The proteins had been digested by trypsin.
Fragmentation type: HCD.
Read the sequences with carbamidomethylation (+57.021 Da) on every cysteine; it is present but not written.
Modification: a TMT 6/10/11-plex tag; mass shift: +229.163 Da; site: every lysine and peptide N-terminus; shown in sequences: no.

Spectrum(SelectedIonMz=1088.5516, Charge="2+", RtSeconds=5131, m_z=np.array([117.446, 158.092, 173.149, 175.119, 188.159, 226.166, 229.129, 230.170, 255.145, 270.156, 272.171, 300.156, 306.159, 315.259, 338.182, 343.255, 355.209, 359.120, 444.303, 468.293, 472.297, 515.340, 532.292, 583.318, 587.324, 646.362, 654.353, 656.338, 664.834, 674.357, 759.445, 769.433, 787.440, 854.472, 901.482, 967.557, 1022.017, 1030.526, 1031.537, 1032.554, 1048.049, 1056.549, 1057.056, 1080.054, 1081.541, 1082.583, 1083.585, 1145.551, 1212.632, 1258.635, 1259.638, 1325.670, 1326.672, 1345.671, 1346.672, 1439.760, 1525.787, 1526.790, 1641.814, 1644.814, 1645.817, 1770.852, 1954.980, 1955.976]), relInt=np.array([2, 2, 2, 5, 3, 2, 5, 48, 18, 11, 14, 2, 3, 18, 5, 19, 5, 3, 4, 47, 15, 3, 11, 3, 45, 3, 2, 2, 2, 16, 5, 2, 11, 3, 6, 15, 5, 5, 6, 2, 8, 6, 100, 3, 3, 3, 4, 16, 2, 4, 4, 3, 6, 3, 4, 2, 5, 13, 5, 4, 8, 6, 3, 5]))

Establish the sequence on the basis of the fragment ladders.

Neutral mass 2175.089 Da (precursor m/z 1088.5516, 2+).

y ions in order from the C-terminus, measured from water plus a proton (19.018):
y1 175.119: +156.101 = R
y2 272.171: +97.052 = P
y4 532.292: +260.121 = possibly L/I + M(+15.99), or P + Y
MH+ exceeds the last y ion by 1643.80, corresponding to an unresolved gap

b ladder from the N-terminus, baseline proton = 1.007:
b1 343.255: +342.248 = L/I with the terminal +229.16
b2 472.297: +129.042 = E
b3 587.324: +115.027 = D
b4 674.357: +87.033 = S
b5 787.440: +113.083 = L/I
b6 901.482: +114.042 = N
b7 1030.526: +129.044 = E
b8 1145.551: +115.025 = D
b9 1258.635: +113.084 = L/I
b10 1345.671: +87.036 = S
b ion 1644.814: +299.143 = an unresolved gap

That gives LEDSLNEDLS(299.143 Da)(260.121 Da)PR; these steps do not settle the rest. L = Leu or Ile.

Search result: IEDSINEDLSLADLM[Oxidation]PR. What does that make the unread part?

LAD weighs 299.148, for the gap of 299.143.
LM[Oxidation] weighs 260.119, for the gap of 260.121.
Calculated mass 2175.093 Da; observed 2175.089 Da.

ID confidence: high, 99%
Explained peaks: y1-NH3 = 158.09 | y1 = 175.12 | cleaved tag = 230.17 | y2-NH3 = 255.15 | y2 = 272.17 | LAD internal = 300.16 | a1 = 315.26 | b1 = 343.26 | y3-CH4SO = 355.21 | NED internal = 359.12 | a2 = 444.30 | y4-CH4SO = 468.29 | b2 = 472.30 | y4 = 532.29 | y5-CH4SO = 583.32 | b3 = 587.32 | a4 = 646.36 | y6-CH4SO = 654.35 | b4 = 674.36 | a5 = 759.45 | b5-H2O = 769.43 | b5 = 787.44 | y8-CH4SO = 854.47 | b6 = 901.48 | y9-CH4SO = 967.56 | b7 = 1030.53 | b7 13C = 1031.54 | prec-CH4SO++ = 1056.55 | y10-CH4SO = 1082.58 | y10-CH4SO 13C = 1083.59 | b8 = 1145.55 | b9 = 1258.64 | b9 13C = 1259.64 | y12-CH4SO = 1325.67 | b10 = 1345.67 | b10 13C = 1346.67 | y14-CH4SO = 1525.79 | b13 = 1644.81